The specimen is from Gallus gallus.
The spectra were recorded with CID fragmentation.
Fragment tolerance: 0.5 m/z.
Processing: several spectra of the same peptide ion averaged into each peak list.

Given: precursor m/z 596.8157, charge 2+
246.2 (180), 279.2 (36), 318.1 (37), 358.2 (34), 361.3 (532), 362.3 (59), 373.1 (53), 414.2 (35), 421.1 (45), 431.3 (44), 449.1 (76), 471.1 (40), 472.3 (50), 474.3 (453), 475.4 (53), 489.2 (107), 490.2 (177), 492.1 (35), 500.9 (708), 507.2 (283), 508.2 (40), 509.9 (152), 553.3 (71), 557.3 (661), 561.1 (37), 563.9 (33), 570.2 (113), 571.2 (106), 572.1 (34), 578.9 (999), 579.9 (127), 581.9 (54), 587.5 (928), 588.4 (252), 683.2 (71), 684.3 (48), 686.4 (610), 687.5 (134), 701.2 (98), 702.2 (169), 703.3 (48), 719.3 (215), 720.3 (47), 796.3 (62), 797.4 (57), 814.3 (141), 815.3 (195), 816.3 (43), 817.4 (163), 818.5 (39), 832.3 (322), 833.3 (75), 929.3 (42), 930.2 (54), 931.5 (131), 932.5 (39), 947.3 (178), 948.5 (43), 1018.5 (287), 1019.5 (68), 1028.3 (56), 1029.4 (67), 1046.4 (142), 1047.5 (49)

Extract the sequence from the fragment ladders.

With a charge of 2+, the precursor at m/z 596.8157 amounts to 1191.617 Da as a neutral molecule.

Stepping through the y ions from the C-terminus, beginning from water plus a proton (19.018):
y2 246.2: +227.2 = a gap that could be A + R, or K/Q + V, or L/I + N
y3 361.3: +115.1 = D
y4 474.3: +113.0 = L/I
y6 686.4: +212.1 = a gap that could be D + P, or L/I + V
y7 817.4: +131.0 = M
y8 931.5: +114.1 = N
y9 1018.5: +87.0 = S
Last y -> MH+ (whole peptide): 174.1 = a gap that could be A + C, or S + S

From a start of one proton (1.007), the b ions read from the N-terminal end:
b? 507.2: +506.2 = an unresolved gap
b? 719.3: +212.1 = a gap that could be D + P, or L/I + V
b? 832.3: +113.0 = L/I
b? 947.3: +115.0 = D
b? 1046.4: +99.1 = V
What remains between the final b ion and the whole peptide (MH+, less water)? 128.2 = K/Q

The steps fix <gap 174.1>SNM<gap 212.1>LDV(K/Q), where a mass stands for residues that they leave open. Read L as L or I.

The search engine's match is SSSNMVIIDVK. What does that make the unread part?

174.1 = SS (calculated 174.064)
212.1 = VI (calculated 212.152)
Whole peptide: calculated 1191.617 Da, measured 1191.617.

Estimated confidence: 99%
Explained peaks:
- 246.2: y2
- 361.3: y3
- 474.3: y4
- 686.4: y6
- 817.4: y7
- 931.5: y8
- 1018.5: y9
- 509.9: y9++
- 553.3: y10++
- 507.2: b5
- 719.3: b7
- 832.3: b8
- 947.3: b9
- 1046.4: b10
- 500.9: y9-H2O++
- 358.2: b4-H2O
- 489.2: b5-H2O
- 490.2: b5-NH3
- 701.2: b7-H2O
- 702.2: b7-NH3
- 814.3: b8-H2O
- 815.3: b8-NH3
- 1029.4: b10-NH3
- 362.3: y3 iso1
- 475.4: y4 iso1
- 508.2: b5 iso1
- 687.5: y6 iso1
- 703.3: b7-NH3 iso1
- 720.3: b7 iso1
- 816.3: b8-NH3 iso1
- 818.5: y7 iso1
- 833.3: b8 iso1
- 932.5: y8 iso1
- 1019.5: y9 iso1
- 1047.5: b10 iso1